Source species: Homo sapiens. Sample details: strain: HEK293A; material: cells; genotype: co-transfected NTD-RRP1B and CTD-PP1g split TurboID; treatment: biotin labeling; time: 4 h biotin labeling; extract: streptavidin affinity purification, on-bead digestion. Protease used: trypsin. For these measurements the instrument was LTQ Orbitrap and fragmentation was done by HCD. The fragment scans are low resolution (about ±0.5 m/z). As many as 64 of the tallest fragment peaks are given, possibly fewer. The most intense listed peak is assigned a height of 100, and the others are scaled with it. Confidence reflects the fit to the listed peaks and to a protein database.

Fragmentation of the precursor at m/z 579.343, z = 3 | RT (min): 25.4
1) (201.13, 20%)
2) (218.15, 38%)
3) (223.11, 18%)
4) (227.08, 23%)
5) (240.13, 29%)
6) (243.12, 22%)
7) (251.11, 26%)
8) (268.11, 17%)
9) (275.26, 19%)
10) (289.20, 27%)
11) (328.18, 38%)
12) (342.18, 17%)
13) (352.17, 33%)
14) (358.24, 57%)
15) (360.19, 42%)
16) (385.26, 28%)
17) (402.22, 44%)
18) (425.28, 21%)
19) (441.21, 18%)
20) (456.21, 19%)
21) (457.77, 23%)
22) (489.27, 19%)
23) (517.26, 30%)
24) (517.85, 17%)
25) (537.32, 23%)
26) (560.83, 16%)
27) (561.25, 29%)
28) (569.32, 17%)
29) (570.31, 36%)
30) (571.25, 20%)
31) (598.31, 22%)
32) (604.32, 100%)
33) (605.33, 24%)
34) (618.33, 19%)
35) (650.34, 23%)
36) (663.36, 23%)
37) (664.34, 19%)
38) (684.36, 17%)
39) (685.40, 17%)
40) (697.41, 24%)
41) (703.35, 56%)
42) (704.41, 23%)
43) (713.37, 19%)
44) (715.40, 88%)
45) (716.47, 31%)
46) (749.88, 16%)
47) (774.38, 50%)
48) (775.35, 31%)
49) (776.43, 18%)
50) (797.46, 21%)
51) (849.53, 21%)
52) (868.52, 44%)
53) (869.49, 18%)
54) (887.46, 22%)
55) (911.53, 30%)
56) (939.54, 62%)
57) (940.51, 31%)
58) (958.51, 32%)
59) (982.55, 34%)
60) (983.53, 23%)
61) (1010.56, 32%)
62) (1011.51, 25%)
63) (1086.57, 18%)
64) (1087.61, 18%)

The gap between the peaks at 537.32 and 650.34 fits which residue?
The peaks are 113.02 apart, matching leucine or isoleucine (L/I) with residue mass 113.08.

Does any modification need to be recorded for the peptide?
No modifications to list.

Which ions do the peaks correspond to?
mz,ion
289.20,y2
402.22,y3
517.26,y4
604.32,y5
703.35,y6
352.17,y6^2+
774.38,y7
887.46,y8
958.51,y9
1086.57,y10
537.32,b5
650.34,b6
849.53,b8
425.28,b8^2+
715.40,b14-18^2+
605.33,y5 isotope
704.41,y6 isotope
775.35,y7 isotope

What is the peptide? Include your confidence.
GKTLHIKALAVSDLNR
P(correct): 99%